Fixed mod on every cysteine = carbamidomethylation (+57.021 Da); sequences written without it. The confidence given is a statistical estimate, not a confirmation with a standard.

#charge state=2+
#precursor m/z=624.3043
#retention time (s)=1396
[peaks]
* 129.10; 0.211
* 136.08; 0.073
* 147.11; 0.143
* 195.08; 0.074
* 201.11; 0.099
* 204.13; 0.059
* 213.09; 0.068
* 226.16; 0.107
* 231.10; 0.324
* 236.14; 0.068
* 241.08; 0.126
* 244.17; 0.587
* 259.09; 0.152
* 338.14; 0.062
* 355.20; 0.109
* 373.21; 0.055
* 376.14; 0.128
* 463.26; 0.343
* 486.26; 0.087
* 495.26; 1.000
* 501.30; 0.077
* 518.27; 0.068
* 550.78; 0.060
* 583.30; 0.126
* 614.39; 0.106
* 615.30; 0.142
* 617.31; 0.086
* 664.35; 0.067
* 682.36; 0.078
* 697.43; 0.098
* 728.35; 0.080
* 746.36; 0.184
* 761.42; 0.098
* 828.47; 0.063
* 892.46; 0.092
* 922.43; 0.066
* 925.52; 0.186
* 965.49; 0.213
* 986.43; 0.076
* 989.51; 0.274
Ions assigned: 147.11 y1 +K | 244.17 y2 +P | 373.21 y3 +E | 501.30 y4 +K | 614.39 y5 +L | 761.42 y6 +M(ox) | 892.46 y7 +M | 989.51 y8 +P | 495.26 y8++ | 259.09 b2 +EE | 129.10 y1-H2O | 226.16 y2-H2O | 355.20 y3-H2O | 697.43 y6-CH4SO | 828.47 y7-CH4SO | 925.52 y8-CH4SO | 463.26 y8-CH4SO++ | 486.26 y8-H2O++ | 550.78 y9-H2O++ | 241.08 b2-H2O | 338.14 b3-H2O | 986.43 b8-H2O | 231.10 a2 | 615.30 prec-H2O++ | 376.14 internal-PMM(ox) | 518.27 internal-M(ox)LKE | 617.31 internal-PMM(ox)LK | 746.36 internal-PMM(ox)LKE
ID: EEPMM(ox)LKEPK, probability 95%
PTMs: oxidation on M5
Molecular formula: C53H90N12O18S2
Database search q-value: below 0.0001
Observed mass: 1246.594 Da
Order not fixed by the main ion series: none

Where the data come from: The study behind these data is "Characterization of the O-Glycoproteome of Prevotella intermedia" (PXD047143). The analysed material came from Prevotella intermedia ATCC 25611 = DSM 20706. Prevotella intermedia was fractionated into membrane, soluble, detergent-extracted inner membrane and outer membrane vesicle samples to characterise its O-glycoproteome. Some membrane and vesicle samples were partially deglycosylated with trifluoromethanesulfonic acid. Proteins were separated by SDS-PAGE into 12 gel segments, digested and analysed by LC-MS/MS. Cells lysed and fractionated; SDS-PAGE into 12 gel segments, in-gel trypsin digestion; Dionex UHPLC with Orbitrap Fusion Lumos, FAIMS, HCD/CID/ETD/EThcD. Recorded for this sample: strain: ATCC 25611. Proteolysis was carried out with trypsin. The instrument used was Orbitrap Fusion Lumos.